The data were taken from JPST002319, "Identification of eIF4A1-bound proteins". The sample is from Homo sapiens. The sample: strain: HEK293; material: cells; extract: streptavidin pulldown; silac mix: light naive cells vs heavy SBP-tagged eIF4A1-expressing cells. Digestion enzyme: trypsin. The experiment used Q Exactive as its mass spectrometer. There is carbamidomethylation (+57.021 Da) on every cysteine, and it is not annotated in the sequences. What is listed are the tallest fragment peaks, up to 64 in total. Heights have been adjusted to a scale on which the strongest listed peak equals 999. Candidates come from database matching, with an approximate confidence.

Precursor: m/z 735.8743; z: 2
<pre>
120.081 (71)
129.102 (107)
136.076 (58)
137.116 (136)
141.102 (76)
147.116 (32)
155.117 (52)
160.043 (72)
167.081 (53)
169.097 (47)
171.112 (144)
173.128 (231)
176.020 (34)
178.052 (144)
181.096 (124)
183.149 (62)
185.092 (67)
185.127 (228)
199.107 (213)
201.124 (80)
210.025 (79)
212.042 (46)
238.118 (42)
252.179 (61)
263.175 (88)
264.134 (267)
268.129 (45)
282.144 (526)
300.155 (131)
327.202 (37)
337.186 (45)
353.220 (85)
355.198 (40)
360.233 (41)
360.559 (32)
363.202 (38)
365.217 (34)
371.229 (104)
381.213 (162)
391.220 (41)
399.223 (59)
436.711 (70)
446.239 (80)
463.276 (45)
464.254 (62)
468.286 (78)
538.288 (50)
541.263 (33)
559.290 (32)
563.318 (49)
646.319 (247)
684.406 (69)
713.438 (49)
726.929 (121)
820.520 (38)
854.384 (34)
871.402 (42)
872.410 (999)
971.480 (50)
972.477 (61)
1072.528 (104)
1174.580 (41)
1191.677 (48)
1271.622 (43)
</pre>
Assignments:
imm Y	136.076
a2	173.128
y1	185.127
b2	201.124
PTT-H2O internal	282.144
PTT internal	300.155
a4	371.229
b4-H2O	381.213
b4	399.223
y7²⁺	436.711
y4	559.290
y5	646.319
y7	872.410
y8	971.480
y8 isotope	972.477
y9	1072.528
Putative IDs:
  SLPTTVPESPNYR(+10.01) (0.99)
Mods: a heavy SILAC label on R13
Elemental formula: C58[13C]6H101N13[15N]4O22
Monoisotopic mass: 1469.7390 Da
Share of listed intensity explained: 48%
Bond coverage: 7 of 12
Protein: La-related protein 1 (LARP1, Q6PKG0)
Taxon: Homo sapiens
Measured neutral mass: 1469.734 Da
Stretches of unproven order: S1-L2, P3-T4, P7-E8, P10-Y12